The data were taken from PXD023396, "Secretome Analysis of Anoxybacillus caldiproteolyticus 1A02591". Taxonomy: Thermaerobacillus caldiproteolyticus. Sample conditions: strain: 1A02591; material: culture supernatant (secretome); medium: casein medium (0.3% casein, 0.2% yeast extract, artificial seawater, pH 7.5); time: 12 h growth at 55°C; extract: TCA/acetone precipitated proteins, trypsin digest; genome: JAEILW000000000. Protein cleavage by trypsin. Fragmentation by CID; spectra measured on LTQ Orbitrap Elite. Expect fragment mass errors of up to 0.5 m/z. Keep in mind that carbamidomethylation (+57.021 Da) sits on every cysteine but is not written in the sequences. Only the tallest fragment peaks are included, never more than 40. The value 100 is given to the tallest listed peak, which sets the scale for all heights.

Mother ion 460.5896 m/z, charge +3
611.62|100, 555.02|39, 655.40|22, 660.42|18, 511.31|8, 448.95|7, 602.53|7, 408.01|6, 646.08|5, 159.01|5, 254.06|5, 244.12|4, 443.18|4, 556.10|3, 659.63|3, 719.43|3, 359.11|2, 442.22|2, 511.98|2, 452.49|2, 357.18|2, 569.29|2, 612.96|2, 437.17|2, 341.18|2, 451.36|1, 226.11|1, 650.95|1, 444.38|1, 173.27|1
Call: ASLSAHDEIVIPK, probability 0.99
Modifications: none
Elemental formula: C61H102N16O20
Backbone bonds with an ion: 3 of 12
Source protein: Triacylglycerol esterase/lipase EstA (Alpha/beta hydrolase family) (HNR31_000822, A0A7V9Z4R9)
Location: 466-478
Precursor neutral mass: 1378.747 Da
Residues whose order the peaks leave open: A1-S2, A5-K13
Annotation:
159.01 b2+
254.06 b3-H2O+
359.11 b4+
408.01 y11+++
511.31 y9++
555.02 y10++
611.62 y11++